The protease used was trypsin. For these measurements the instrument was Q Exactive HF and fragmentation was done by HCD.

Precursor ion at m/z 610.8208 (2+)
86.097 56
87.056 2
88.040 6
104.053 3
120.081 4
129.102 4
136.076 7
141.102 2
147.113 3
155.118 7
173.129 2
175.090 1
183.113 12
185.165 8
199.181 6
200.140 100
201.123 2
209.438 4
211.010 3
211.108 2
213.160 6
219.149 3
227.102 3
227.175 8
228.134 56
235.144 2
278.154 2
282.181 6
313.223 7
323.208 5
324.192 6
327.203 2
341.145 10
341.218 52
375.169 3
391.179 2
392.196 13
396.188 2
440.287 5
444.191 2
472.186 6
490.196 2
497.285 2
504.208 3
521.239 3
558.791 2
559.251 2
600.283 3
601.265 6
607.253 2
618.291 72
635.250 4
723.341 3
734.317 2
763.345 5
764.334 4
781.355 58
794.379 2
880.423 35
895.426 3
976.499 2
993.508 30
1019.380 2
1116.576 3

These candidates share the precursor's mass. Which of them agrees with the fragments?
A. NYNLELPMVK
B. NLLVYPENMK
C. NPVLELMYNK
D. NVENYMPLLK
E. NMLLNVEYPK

B, sequence NLLVYPENMK. Counting the matched b and y ions gives 1 for A, 12 for B, 1 for C, 1 for D and 1 for E.

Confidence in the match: 99%
Identified fragments: imm(L/I) 86.10, a(1) 87.06, imm(M) 104.05, y(1)-H2O 129.10, imm(Y) 136.08, y(1) 147.11, internal LV-CO 185.17, internal LL-CO 199.18, a(2) 200.14, b(2)-NH3 211.11, internal LV 213.16, internal PE 227.10, internal LL 227.18, b(2) 228.13, y(2) 278.15, a(3) 313.22, b(3)-H2O 323.21, b(3)-NH3 324.19, internal PEN 341.15, b(3) 341.22, y(3)-NH3 375.17, y(6)++ 391.18, y(3) 392.20, b(4) 440.29, internal PENM 472.19, y(4)-NH3 504.21, y(4) 521.24, y(5)-H2O 600.28, y(5)-NH3 601.27, y(5) 618.29, y(6)-H2O 763.35, y(6)-NH3 764.33, y(6) 781.36, y(7) 880.42, y(8) 993.51